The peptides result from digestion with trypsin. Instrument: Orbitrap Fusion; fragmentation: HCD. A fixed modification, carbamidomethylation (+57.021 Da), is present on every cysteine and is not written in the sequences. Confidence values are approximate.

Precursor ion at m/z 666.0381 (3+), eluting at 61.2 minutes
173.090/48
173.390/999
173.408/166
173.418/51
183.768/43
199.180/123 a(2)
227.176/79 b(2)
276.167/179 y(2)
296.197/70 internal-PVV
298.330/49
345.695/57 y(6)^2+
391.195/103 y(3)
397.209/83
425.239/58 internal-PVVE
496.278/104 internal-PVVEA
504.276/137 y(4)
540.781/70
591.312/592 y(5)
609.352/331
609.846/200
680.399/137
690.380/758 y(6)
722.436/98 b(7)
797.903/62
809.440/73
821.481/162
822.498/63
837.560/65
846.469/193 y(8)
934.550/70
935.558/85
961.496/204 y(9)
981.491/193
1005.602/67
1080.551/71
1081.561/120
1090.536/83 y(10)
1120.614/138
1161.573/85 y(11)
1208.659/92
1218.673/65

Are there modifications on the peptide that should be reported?
Nope.

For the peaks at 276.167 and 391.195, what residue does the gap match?
A gap of 115.028 fits aspartate (D), residue mass 115.027.

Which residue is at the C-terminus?
That is arginine (R).

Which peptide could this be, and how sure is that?
ILPVVEALAEDGVVSIDTR (0.99)

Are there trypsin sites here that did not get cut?
Zero.

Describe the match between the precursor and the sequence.
The calculated m/z is 666.0369, so the error is +1.8 ppm.

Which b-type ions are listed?
b2 and b7.

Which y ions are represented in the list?
y2, y3, y4, y5, y6, y8, y9, y10 and y11.